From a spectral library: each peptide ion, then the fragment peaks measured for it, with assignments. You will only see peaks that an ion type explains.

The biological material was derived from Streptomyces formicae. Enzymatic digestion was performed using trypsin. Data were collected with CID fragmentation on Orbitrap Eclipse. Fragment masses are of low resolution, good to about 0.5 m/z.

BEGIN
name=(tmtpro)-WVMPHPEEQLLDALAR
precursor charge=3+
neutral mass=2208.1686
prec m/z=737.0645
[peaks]
• 719.4 — 100 [b9 2+],
• 721.4 — 33 [b3],
• 955.5 — 28 [b5],
• 1254.7 — 27 [y11],
• 590.3 — 24 [b2],
• 627.8 — 24 [y11 2+],
• 722.3 — 19 [b3 13C],
• 956.5 — 18 [b5 13C],
• 1028.5 — 17 [y9],
• 478.2 — 15 [b5 2+],
• 430.3 — 12 [y4],
• 658.4 — 11 [y6],
• 890.4 — 10 [b12 2+],
• 545.3 — 9 [y5],
• 655.8 — 6 [b8 2+],
• 659.3 — 5 [y6 13C],
• 899.5 — 4 [y8],
• 491.2 — 4 [b1],
• 776.4 — 4 [b10 2+],
• 431.2 — 3 [y4 13C],
• 1157.7 — 3 [y10],
• 579.3 — 3 [y10 2+],
• 546.3 — 2 [y5 13C]
END
Chance of being right: 99%

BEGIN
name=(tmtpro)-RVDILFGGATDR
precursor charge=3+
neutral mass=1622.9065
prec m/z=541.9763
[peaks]
• 338.2 — 100 [b3 2+],
• 725.4 — 60 [b11 2+],
• 949.6 — 35 [y9],
• 451.3 — 20 [b5 2+],
• 576.3 — 16 [y6],
• 524.8 — 14 [b6 2+],
• 723.4 — 13 [y7],
• 950.5 — 11 [y9 13C],
• 175.1 — 10 [y1],
• 533.2 — 9 [y10 2+],
• 536.1 — 8 [precursor-H2O 3+],
• 836.5 — 8 [y8],
• 724.3 — 4 [y7 13C],
• 519.3 — 4 [y5],
• 884.6 — 3 [b5-NH3],
• 837.4 — 3 [y8 13C],
• 433.4 — 2 [a1],
• 675.5 — 2 [b3],
• 901.6 — 2 [b5]
END
Chance of being right: 99%

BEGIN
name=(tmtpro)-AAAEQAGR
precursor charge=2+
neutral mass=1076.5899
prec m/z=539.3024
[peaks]
• 647.4 — 100 [b4],
• 431.3 — 86 [y4],
• 530.3 — 56 [precursor-H2O 2+],
• 702.3 — 50 [y7],
• 518.3 — 39 [b3],
• 846.4 — 34 [b6],
• 376.2 — 34 [b1],
• 775.4 — 33 [b5],
• 447.3 — 31 [b2],
• 631.4 — 15 [y6],
• 903.3 — 15 [b7],
• 648.3 — 10 [b4 13C],
• 175.0 — 7 [y1],
• 432.1 — 7 [y4 13C],
• 303.2 — 6 [y3],
• 560.2 — 6 [y5],
• 348.3 — 6 [a1],
• 847.3 — 5 [b6 13C],
• 828.4 — 4 [b6-H2O],
• 232.1 — 4 [y2],
• 886.4 — 3 [b7-NH3]
END
Chance of being right: 99%

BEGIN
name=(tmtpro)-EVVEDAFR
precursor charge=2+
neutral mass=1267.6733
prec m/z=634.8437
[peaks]
• 876.5 — 100 [b5],
• 393.2 — 81 [y3],
• 761.4 — 24 [b4],
• 508.2 — 21 [y4],
• 947.5 — 20 [b6],
• 835.5 — 19 [y7],
• 1094.5 — 18 [b7],
• 434.2 — 16 [b1],
• 533.3 — 16 [b2],
• 625.9 — 14 [precursor-H2O 2+],
• 736.4 — 7 [y6],
• 305.1 — 5 [y2-NH3],
• 877.4 — 5 [b5 13C],
• 948.7 — 4 [b6 13C],
• 394.1 — 3 [y3 13C],
• 604.3 — 3 [a3],
• 376.2 — 3 [y3-NH3],
• 509.1 — 3 [y4 13C],
• 836.3 — 2 [y7 13C]
END
Chance of being right: 99%

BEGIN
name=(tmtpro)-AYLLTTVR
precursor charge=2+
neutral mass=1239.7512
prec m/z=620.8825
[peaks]
• 611.9 — 100 [precursor-H2O 2+],
• 865.5 — 69 [y7],
• 1048.6 — 58 [b7-H2O],
• 765.5 — 47 [b4],
• 949.6 — 45 [b6-H2O],
• 652.4 — 41 [b3],
• 376.2 — 38 [b1],
• 539.4 — 29 [b2],
• 702.4 — 24 [y6],
• 967.5 — 22 [b6],
• 1066.6 — 16 [b7],
• 589.3 — 15 [y5],
• 459.3 — 11 [y4-NH3],
• 274.2 — 9 [y2],
• 375.4 — 8 [y3],
• 348.3 — 7 [a1],
• 458.3 — 5 [y4-H2O]
END
Chance of being right: 99%